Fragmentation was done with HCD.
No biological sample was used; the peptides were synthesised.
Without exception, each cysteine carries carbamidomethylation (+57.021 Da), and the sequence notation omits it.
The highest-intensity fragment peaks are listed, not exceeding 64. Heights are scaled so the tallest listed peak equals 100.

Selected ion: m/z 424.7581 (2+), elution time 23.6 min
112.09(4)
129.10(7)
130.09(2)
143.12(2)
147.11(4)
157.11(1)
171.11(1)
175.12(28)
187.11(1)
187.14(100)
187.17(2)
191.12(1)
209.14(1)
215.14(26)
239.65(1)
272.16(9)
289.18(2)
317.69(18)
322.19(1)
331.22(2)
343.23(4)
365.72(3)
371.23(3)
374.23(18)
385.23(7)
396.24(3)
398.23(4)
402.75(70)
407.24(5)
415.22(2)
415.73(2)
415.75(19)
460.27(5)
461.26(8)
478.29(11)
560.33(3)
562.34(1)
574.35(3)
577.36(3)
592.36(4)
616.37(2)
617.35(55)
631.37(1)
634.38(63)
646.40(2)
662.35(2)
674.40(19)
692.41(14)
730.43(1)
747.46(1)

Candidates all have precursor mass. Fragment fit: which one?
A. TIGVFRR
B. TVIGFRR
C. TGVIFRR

Select A (TIGVFRR). b and y ions that find a matching peak: 13 for A, 7 for B and 7 for C.

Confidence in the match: near certain
Assignments: 112.09 = immonium R-NH3; 143.12 = int. IG-CO; 157.11 = y1-H2O; 171.11 = int. IG; 175.12 = y1; 187.14 = a2; 215.14 = b2; 272.16 = b3; 289.18 = y4 2+; 317.69 = y5 2+; 331.22 = y2; 343.23 = a4; 365.72 = y6-NH3 2+; 371.23 = b4; 374.23 = y6 2+; 415.75 = p-H2O 2+; 460.27 = int. GVFR; 461.26 = y3-NH3; 478.29 = y3; 560.33 = y4-NH3; 577.36 = y4; 617.35 = y5-NH3; 634.38 = y5; 646.40 = a6; 674.40 = b6; 730.43 = y6-NH3; 747.46 = y6